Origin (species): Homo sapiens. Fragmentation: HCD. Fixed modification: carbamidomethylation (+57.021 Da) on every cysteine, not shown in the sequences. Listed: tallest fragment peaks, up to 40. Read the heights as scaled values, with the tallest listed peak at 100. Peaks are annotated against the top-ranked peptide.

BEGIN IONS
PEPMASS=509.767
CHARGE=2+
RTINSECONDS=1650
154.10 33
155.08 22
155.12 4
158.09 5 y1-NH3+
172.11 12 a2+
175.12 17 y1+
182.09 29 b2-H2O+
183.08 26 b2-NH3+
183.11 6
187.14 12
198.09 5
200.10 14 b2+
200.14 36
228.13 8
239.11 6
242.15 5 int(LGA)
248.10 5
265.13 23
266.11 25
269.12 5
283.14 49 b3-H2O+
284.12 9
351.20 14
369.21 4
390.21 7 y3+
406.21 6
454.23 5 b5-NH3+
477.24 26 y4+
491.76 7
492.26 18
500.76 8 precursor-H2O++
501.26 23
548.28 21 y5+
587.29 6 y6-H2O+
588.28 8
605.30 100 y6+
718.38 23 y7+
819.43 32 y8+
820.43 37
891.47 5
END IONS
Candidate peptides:
1. QATLGASSQR (prob. 0.99)
Formula: C40H71N15O16
Bond coverage: 7 of 9
Observed mass: 1017.519 Da
Residues whose order the peaks leave open: Q1-A2, S8-Q9